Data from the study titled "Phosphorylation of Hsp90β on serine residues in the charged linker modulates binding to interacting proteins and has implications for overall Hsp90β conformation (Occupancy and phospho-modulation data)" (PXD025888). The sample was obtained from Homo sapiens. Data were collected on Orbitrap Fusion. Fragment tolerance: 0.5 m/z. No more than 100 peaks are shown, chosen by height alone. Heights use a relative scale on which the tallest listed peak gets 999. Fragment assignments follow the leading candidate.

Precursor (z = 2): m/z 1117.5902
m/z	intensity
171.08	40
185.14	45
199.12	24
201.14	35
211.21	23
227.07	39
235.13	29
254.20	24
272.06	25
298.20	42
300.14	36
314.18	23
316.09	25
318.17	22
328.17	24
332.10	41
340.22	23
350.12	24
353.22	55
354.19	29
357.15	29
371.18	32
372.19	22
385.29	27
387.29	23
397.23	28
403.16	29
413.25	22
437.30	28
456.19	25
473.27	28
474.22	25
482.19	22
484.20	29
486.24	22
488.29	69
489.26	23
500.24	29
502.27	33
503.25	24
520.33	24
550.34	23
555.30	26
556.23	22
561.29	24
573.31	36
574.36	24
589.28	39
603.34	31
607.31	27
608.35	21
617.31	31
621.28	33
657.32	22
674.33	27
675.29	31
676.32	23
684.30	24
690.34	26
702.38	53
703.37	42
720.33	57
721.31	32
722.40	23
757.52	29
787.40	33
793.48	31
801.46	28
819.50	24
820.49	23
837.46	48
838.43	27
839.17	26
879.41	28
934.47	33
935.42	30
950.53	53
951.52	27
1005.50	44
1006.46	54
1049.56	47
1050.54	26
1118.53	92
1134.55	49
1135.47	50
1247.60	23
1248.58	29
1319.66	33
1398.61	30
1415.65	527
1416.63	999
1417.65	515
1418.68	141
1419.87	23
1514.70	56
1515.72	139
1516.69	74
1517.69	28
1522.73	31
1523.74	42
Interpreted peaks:
| m/z | ion |
|---|---|
| 185.14 | y1 +R[Label:13C(6)15N(4)] |
| 332.10 | y2 +F |
| 488.29 | y4 +GV |
| 617.31 | y5 +E |
| 787.40 | y7 +GL |
| 934.47 | y8 +F |
| 1005.50 | y9 +A |
| 1134.55 | y10 +E |
| 1247.60 | y11 +L |
| 1415.65 | y13 +PA |
| 1514.70 | y14 +V |
| 171.08 | b2 +AV |
| 318.17 | b3 +F |
| 520.33 | b5 +SD |
| 607.31 | b6 +S |
| 720.33 | b7 +L |
| 819.50 | b8 +V |
| 314.18 | y2-H2O |
| 413.25 | y3-H2O |
| 300.14 | b3-H2O |
| 502.27 | b5-H2O |
| 589.28 | b6-H2O |
| 702.38 | b7-H2O |
| 801.46 | b8-H2O |
| 489.26 | y4+i |
| 721.31 | b7+i |
Best candidate: AVFSDSLVPALEAFGLEGVFR[Label:13C(6)15N(4)] 98%
Formula: C98[13C]6H158N20[15N]4O30; Calculated monoisotopic mass: 2233.1658 Da; Precursor error: +0.0 ppm; Taxon: Homo sapiens; Precursor neutral mass: 2233.166 Da